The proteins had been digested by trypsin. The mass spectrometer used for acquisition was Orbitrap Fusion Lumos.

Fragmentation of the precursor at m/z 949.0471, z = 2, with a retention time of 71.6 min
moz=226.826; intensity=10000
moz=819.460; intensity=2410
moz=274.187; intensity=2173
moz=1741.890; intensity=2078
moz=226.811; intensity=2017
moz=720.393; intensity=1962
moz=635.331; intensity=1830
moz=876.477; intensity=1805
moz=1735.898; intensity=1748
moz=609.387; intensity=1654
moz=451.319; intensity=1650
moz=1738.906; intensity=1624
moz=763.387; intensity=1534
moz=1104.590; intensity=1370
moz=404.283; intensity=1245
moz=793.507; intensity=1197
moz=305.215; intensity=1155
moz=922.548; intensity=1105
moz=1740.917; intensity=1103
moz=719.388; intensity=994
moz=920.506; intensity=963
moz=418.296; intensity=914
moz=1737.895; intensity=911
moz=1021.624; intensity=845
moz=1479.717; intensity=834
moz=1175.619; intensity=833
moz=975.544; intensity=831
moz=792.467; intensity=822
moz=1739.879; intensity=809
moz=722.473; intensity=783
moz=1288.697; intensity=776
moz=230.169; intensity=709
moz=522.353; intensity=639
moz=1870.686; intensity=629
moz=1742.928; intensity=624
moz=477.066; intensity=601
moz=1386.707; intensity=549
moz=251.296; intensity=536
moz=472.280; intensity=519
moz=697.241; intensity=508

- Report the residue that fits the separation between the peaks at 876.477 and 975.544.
  The distance between the peaks is 99.067, which fits the residue mass of valine (V), 99.068.

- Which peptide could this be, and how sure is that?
  1. [TMTpro]-TNDQIVEALSAK[TMTpro], probability 99%

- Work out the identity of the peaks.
  635.331 = b3+, 876.477 = b5+, 609.387 = y3+, 451.319 = y1+, 763.387 = b4+, 1104.590 = b7+, 793.507 = y5+, 305.215 = cleaved tag, 922.548 = y6+, 1021.624 = y7+, 1175.619 = b8+, 975.544 = b6+, 722.473 = y4+, 1288.697 = b9+, 522.353 = y2+

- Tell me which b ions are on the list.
  b3, b4, b5, b6, b7, b8 and b9.

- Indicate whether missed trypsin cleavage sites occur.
  None present.

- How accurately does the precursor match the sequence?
  Error in ppm: -0.9 (calculated m/z 949.0479).